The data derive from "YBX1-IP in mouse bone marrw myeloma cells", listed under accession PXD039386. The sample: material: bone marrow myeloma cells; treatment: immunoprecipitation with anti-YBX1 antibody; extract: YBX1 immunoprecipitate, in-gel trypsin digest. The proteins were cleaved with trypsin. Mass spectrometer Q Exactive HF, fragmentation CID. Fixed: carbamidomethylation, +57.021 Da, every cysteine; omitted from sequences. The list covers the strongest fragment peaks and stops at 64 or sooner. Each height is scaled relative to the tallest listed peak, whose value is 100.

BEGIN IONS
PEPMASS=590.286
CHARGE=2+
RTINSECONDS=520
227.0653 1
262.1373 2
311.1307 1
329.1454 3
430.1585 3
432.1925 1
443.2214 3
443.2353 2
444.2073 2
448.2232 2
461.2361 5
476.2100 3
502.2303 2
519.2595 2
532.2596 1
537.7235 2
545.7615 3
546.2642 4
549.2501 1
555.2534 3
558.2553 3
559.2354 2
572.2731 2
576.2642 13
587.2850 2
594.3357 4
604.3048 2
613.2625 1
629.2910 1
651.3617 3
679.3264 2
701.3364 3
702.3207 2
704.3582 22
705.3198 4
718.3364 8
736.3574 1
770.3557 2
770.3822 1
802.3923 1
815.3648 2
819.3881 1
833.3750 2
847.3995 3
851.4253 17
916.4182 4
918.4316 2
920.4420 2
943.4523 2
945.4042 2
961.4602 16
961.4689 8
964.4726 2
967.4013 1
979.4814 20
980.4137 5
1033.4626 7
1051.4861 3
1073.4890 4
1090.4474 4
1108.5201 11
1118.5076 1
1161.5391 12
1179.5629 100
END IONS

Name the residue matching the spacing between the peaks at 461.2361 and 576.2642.
Between the peaks lies a gap of 115.0281, matching aspartate (D), for which the residue mass is 115.0269.

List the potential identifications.
AEQFKDQADK
Estimated confidence: 99%

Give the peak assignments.
precursor+ (1179.5629); y_6+ (704.3582); y_8+ (979.4814); y_7+ (851.4253); y_5+ (576.2642); y_9+ (1108.5201); y_8-H2O+ (961.4689); b_9+ (1033.4626); y_4+ (461.2361); y_9-NH3++ (546.2642); b_3+ (329.1454); b_7+ (847.3995); b_6-H2O+ (701.3364); y_5-H2O+ (558.2553); y_4-H2O+ (443.2214); y_9-H2O++ (545.7615); b_4+ (476.2100); DQAD internal (430.1585); y_4-NH3+ (444.2073); b_8+ (918.4316); b_6-NH3+ (702.3207); y_2+ (262.1373); y_5-NH3+ (559.2354); b_5+ (604.3048); b_5-NH3+ (587.2850); QFKD internal (519.2595); b_3-H2O+ (311.1307)

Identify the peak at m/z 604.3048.
You are looking at b_5+ at m/z 604.3048, which corresponds to the first 5 residues (AEQFK), charge 1+.

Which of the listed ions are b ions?
b3, b4, b5, b7, b8 and b9.